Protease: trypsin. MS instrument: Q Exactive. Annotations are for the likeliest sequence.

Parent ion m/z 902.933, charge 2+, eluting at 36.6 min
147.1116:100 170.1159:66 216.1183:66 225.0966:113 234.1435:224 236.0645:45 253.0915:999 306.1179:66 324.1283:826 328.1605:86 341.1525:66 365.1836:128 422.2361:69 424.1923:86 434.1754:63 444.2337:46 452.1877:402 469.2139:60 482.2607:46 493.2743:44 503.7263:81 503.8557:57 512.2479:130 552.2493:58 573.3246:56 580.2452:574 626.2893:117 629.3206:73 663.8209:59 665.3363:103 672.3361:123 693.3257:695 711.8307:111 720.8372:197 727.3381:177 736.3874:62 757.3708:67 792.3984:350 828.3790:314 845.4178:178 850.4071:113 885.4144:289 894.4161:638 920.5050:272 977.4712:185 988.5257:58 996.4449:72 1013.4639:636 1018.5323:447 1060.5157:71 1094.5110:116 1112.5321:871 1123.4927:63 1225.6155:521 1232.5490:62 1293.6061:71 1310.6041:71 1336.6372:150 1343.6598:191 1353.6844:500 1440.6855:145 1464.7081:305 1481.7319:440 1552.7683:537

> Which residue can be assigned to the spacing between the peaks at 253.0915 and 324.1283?
Gap: 71.0368 | Match: alanine (A) | Residue mass: 71.0371

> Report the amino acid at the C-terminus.
Lysine, K.

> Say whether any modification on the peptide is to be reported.
No, there is none to report.

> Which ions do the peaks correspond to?
147.1116 = y1 +K, 234.1435 = y2 +S, 365.1836 = y3 +M, 512.2479 = y4 +F, 626.2893 = y5 +N, 727.3381 = y6 +T, 828.3790 = y7 +T, 1013.4639 = y9 +NA, 1112.5321 = y10 +V, 1225.6155 = y11 +I, 1353.6844 = y12 +Q, 1481.7319 = y13 +Q, 1552.7683 = y14 +A, 845.4178 = y15++ +H, 253.0915 = b2 +DH, 324.1283 = b3 +A, 452.1877 = b4 +Q, 580.2452 = b5 +Q, 693.3257 = b6 +I, 792.3984 = b7 +V, 977.4712 = b9 +NA, 1293.6061 = b12 +TTN, 1440.6855 = b13 +F, 720.8372 = b13++, 996.4449 = y9-NH3, 1094.5110 = y10-H2O, 1336.6372 = y12-NH3, 1464.7081 = y13-NH3, 306.1179 = b3-H2O, 434.1754 = b4-H2O, 1060.5157 = b10-H2O, 711.8307 = b13-H2O++, 225.0966 = a2, 424.1923 = a4, 552.2493 = a5, 665.3363 = a6, 894.4161 = precursor-NH3++, 328.1605 = int. AQQ

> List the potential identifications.
DHAQQIVNATTNFMSK [confident, 99%]

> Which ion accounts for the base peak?
The signal at m/z 253.0915 corresponds to b2, namely the first 2 residues (DH), charge 1+.

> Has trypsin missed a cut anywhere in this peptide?
None were missed.

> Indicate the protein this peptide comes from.
Enhancer of mRNA-decapping protein 4 (VCS, Q9LTT8), residues 994 to 1009 (other genes whose proteins hold it: 3).